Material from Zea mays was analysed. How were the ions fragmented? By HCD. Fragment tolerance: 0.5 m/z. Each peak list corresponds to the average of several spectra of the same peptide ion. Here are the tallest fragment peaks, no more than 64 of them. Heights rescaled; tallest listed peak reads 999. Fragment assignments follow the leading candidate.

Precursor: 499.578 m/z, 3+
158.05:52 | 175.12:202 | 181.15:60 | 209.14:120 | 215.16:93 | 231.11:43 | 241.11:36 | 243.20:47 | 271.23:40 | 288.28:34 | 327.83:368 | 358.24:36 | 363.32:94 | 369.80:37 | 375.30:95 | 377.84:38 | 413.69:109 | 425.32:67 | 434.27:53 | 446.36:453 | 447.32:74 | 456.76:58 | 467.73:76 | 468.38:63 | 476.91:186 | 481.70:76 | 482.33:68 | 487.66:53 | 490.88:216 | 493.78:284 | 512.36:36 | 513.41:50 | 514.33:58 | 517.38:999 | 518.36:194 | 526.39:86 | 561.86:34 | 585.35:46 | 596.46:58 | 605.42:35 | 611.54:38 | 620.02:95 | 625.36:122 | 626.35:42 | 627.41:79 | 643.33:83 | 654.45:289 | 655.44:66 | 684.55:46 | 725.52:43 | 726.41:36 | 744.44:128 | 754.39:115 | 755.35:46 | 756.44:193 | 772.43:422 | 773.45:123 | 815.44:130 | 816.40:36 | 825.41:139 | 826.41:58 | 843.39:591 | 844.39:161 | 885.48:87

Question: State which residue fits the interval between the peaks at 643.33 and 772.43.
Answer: Peak-to-peak difference 129.10; matches glutamate (E), residue mass 129.04.

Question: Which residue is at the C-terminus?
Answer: Arginine, written R.

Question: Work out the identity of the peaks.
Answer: 517.38 -> y5, 843.39 -> b8, 446.36 -> y4, 772.43 -> b7, 327.83 -> b9+++ or y6++, 654.45 -> y6, 493.78 -> p-H2O+++, 490.88 -> b9++, 175.12 -> y1, 518.36 -> y5 iso1, 844.39 -> b8 iso1, 825.41 -> b8-H2O, 773.45 -> b7 iso1, 625.36 -> b6-H2O, 754.39 -> b7-H2O, 375.30 -> y3, 620.02 -> y12++, 363.32 -> y7++, 526.39 -> b10++, 643.33 -> b6, 447.32 -> y4 iso1, 655.44 -> y6 iso1, 513.41 -> y10++, 684.55 -> y13++, 725.52 -> y7, 231.11 -> a2, 271.23 -> y2-NH3, 358.24 -> y3-NH3, 241.11 -> b2-H2O, 512.36 -> b5-NH3, 605.42 -> b12++, 561.86 -> b11++

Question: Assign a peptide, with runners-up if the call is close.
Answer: EEGRGNEAHAASIR (99%)

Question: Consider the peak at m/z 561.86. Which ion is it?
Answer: You are looking at b11++ at m/z 561.86, which corresponds to the first 11 residues (EEGRGNEAHAA), charge 2+.

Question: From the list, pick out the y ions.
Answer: y1, y3, y4, y5, y6, y7, y10, y12 and y13.

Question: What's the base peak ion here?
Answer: The signal at m/z 517.38 corresponds to y5, namely the last 5 residues (AASIR), charge 1+.